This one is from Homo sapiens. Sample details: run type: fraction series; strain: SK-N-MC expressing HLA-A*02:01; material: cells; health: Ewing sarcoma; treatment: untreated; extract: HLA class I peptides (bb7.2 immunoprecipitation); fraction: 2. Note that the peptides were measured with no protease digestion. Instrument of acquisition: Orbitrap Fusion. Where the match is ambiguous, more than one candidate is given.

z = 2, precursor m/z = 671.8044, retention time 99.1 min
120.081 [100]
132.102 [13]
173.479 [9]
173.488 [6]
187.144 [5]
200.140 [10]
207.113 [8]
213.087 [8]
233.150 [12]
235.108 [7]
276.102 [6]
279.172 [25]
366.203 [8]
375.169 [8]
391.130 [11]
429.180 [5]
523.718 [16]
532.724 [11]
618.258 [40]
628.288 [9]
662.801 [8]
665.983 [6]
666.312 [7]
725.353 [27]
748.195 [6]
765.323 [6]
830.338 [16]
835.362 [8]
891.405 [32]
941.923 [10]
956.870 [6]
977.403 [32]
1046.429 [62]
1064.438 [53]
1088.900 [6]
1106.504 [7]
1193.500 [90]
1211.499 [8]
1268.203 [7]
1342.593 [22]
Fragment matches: 120.08: imm F, 1193.50: b10-H2O, 1046.43: b9-H2O, 1064.44: b9, 618.26: b5, 977.40: b8, 725.35: y6, 279.17: y2, 1342.59: parent, 830.34: b7, 132.10: y1, 391.13: int. M(+15.99)QD, 200.14: a2, 207.11: int. FS-CO, 366.20: y3, 1211.50: b10, 662.80: parent-H2O(2+), 213.09: int. DP, 375.17: b3, 235.11: int. FS, 276.10: int. M(+15.99)Q
Peptide: NIM(+15.99)QDPDFSFL
ID confidence: 99%
Theoretical neutral mass: 1341.5911 Da
Intensity explained: 76%
Bond coverage: 6 of 10
Precursor neutral mass: 1341.594 Da